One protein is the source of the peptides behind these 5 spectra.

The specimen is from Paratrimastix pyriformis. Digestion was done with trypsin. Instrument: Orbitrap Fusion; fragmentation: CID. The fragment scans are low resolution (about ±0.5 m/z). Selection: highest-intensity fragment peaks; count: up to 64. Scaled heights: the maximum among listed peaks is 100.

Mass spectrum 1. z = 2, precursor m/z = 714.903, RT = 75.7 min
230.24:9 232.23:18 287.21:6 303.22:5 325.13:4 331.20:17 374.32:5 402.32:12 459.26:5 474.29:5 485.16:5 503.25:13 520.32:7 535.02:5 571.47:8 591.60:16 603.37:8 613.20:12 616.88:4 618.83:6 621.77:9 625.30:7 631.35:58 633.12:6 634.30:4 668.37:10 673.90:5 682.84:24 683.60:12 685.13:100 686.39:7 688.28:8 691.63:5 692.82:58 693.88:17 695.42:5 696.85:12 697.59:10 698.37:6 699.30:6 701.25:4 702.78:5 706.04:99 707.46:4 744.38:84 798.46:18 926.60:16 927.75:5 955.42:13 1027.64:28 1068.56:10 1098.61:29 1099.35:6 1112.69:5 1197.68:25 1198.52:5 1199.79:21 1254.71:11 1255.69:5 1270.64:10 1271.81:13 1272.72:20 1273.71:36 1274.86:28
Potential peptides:
  [TMT6plex]-TATQIPNIEGR 0.99
Labelled peaks:
- y6, 685.13
- precursor-H2O^2, 706.04
- b5, 744.38
- b4, 631.35
- y10, 1098.61
- y9, 1027.64
- b9, 1197.68
- y2, 232.23
- y7, 798.46
- b1, 331.20
- y8, 926.60
- b7, 955.42
- b3, 503.25
- b4-H2O, 613.20
- b2, 402.32
- b10, 1254.71
- b8, 1068.56
- y6-NH3, 668.37
- a4, 603.37
- a1, 303.22
- b9 iso1, 1198.52
- y4, 474.29
- b3-H2O, 485.16
- a2, 374.32
- b10 iso1, 1255.69
- y8 iso1, 927.75

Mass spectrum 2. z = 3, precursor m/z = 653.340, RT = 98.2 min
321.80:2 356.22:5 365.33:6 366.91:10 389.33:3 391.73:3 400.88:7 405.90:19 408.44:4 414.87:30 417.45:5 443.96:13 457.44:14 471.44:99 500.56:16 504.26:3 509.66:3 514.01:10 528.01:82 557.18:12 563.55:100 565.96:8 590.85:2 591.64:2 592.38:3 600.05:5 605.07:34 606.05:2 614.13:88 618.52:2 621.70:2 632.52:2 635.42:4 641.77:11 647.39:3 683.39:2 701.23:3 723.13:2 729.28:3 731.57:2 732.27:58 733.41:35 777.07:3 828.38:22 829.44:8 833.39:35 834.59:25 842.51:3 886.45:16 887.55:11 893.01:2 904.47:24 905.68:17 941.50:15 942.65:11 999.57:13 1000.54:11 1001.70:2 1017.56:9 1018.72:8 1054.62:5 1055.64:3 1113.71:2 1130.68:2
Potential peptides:
  [TMT6plex]-HC[Carbamidomethyl]DSVIIATPMDLTR 0.99
Labelled peaks:
- b8^2, 563.55
- b6^2, 471.44
- b9^2, 614.13
- b7^2, 528.01
- y6, 732.27
- y7, 833.39
- y6 iso1, 733.41
- b9-H2O^2, 605.07
- b5^2, 414.87
- y8, 904.47
- b5, 828.38
- y8-H2O, 886.45
- b6, 941.50
- y9-H2O, 999.57
- y8-H2O^2, 443.96
- y8-H2O iso1, 887.55
- b6 iso1, 942.65
- y6^2, 366.91
- y9, 1017.56
- y10^2, 565.96
- b5 iso1, 829.44
- b4^2, 365.33
- y7^2, 417.45
- b7, 1054.62
- y5, 635.42
- b7 iso1, 1055.64
- y3, 389.33
- y4, 504.26
- b4, 729.28
- y10, 1130.68
- b3^2, 321.80

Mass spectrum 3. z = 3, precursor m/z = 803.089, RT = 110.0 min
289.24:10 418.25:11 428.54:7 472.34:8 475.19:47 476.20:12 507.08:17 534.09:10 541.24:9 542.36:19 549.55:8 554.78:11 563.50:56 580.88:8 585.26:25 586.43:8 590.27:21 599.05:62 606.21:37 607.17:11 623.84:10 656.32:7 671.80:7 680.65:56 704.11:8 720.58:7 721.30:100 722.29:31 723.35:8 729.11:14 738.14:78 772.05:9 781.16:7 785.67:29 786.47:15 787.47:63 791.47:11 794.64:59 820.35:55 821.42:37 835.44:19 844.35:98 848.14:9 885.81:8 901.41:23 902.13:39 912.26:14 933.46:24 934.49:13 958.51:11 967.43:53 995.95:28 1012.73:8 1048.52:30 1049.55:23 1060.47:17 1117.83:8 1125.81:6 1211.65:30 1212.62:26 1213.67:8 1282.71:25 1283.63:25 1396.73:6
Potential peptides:
  INK[TMT6plex]PTTQIAYDLVDMGENR 0.99
Labelled peaks:
- y6, 721.30
- b13^2, 844.35
- b11^2, 738.14
- b9^2, 599.05
- b12^2, 794.64
- b10^2, 680.65
- b8^2, 563.50
- y7, 820.35
- b15^2, 967.43
- y4, 475.19
- y5 or y10^2, 606.21
- y7 iso1, 821.42
- y6 iso1, 722.29
- y10, 1211.65
- y9, 1048.52
- b12-H2O^2, 785.67
- b16^2, 995.95
- y10 iso1, 1212.62
- b3, 585.26
- y11, 1282.71
- y11 iso1, 1283.63
- y8, 933.46
- y9 iso1, 1049.55
- b14^2, 901.41
- b13-NH3^2 or b13-H2O^2, 835.44
- b17^2, 1060.47
- b7^2, 507.08
- y16^2, 912.26
- b11-H2O^2, 729.11
- y8 iso1, 934.49
- y4 iso1, 476.20
- y3, 418.25
- b15-NH3^2 or b15-H2O^2, 958.51
- y2, 289.24
- b7, 1012.73
- b3 iso1, 586.43
- b8, 1125.81

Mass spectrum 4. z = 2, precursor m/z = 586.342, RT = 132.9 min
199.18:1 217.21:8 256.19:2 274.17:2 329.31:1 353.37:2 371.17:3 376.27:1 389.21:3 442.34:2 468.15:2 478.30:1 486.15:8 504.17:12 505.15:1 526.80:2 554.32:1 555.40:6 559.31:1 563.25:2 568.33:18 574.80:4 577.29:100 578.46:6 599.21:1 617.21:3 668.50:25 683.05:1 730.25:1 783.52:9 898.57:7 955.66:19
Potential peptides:
  [TMT6plex]-VLLIDDGPT 0.99
Labelled peaks:
- precursor-H2O^2, 577.29
- b4, 668.50
- b7, 955.66
- y5, 504.17
- b5, 783.52
- y2, 217.21
- y5-H2O, 486.15
- b6, 898.57
- b3, 555.40
- y4, 389.21
- y6, 617.21
- y4-H2O, 371.17
- y3-H2O, 256.19
- y3, 274.17
- b2, 442.34
- y5 iso1, 505.15

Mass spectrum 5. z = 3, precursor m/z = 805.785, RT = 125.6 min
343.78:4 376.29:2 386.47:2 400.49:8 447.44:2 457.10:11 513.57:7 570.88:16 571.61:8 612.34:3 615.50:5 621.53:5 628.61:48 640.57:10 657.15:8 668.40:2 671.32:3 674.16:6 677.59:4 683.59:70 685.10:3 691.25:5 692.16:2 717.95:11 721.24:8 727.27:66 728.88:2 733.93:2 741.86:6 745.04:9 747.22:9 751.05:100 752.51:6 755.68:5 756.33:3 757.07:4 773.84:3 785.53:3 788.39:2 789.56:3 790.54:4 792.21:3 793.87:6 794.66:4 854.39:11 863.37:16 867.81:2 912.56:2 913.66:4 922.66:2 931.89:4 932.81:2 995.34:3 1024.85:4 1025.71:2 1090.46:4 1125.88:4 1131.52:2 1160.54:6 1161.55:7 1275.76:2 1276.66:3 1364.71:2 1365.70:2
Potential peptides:
  [TMT6plex]-K[TMT6plex]VLLIDDGPTLTHGEMAF 0.99
Labelled peaks:
- b17^3, 751.05
- b15^3, 683.59
- b16^3, 727.27
- b7^2, 628.61
- b6^2, 570.88
- b12^2, 863.37
- b4^2, 457.10
- b12-H2O^2 or b12-NH3^2, 854.39
- b14^3, 640.57
- b10-H2O^2, 747.22
- b3^2, 400.49
- b16-H2O^3, 721.24
- b8^2, 657.15
- b5^2, 513.57
- y14^2, 752.51
- y11, 1160.54
- y6, 691.25
- b17^2, 1125.88
- b15^2, 1024.85
- b2^2, 343.78
- y7, 792.21
- b4, 912.56
- y6 iso1, 692.16

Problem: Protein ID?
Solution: Cobalamin synthesis protein P47K (PAPYR_6463, A0ABQ8UME8).

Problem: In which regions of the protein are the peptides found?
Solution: TATQIPNIEGR (596-606), KVLLIDDGPTLTHGEMAF (875-892), VLLIDDGPT (876-884), HCDSVIIATPMDLTR (953-967), INKPTTQIAYDLVDMGENR (971-989).

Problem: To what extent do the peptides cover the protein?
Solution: Coverage by residue: 63 of 1007 (6%).